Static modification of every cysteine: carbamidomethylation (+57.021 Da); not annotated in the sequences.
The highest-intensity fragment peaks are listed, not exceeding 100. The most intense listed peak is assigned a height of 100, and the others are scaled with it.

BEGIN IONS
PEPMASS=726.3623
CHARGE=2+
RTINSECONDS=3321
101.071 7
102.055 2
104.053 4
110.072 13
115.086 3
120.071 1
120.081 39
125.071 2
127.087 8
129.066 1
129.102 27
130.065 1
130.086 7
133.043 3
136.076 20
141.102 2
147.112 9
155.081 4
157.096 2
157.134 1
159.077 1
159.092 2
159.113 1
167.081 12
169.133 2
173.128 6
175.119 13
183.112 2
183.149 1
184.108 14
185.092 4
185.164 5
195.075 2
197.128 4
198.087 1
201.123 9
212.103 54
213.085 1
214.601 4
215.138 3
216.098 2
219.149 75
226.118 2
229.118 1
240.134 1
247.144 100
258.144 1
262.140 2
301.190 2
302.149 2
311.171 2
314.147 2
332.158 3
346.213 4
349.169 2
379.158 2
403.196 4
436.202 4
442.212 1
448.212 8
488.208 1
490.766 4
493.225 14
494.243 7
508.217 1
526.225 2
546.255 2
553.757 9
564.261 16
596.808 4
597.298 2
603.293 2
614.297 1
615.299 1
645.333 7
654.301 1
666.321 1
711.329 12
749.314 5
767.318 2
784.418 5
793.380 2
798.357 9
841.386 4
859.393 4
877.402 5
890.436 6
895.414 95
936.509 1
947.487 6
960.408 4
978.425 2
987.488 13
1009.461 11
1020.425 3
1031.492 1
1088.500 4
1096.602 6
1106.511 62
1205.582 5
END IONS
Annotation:
101.071	int. AG-CO
120.081	immonium F
129.066	int. AG
129.102	y1-H2O+
130.086	y1-NH3+
147.112	y1+
157.096	int. PS-CO
167.081	int. PS-H2O
169.133	int. VP-CO
184.108	int. PN-CO
185.092	int. PS
197.128	int. VP
198.087	int. AGS-H2O
212.103	int. PN
216.098	int. AGS
219.149	a2+
247.144	b2+
262.140	y2+
311.171	int. VPN
332.158	int. PSF
346.213	b3+
349.169	y3+
403.196	int. PSFA
436.202	y4+
448.212	y9++
493.225	y5+
546.255	y6-H2O+
553.757	y11++
564.261	y6+
603.293	y12++
614.297	int. PNPSFA
711.329	y7+
798.357	y8+
877.402	y9-H2O+
895.414	y9+
1009.461	y10+
1088.500	y11-H2O+
1106.511	y11+
1205.582	y12+
What it could be:
1) VFVPNPSFAGSSDK (almost certain, 99%)
Mods: none
Calculated mass: 1450.7092 Da
Matched intensity: 74%

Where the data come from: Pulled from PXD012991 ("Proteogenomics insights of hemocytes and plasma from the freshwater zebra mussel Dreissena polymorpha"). Biological source: Dreissena polymorpha. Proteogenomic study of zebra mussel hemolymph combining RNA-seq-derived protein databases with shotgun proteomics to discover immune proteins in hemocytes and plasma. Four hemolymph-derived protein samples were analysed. Digestion of the proteins employed trypsin. MS instrument: Q Exactive.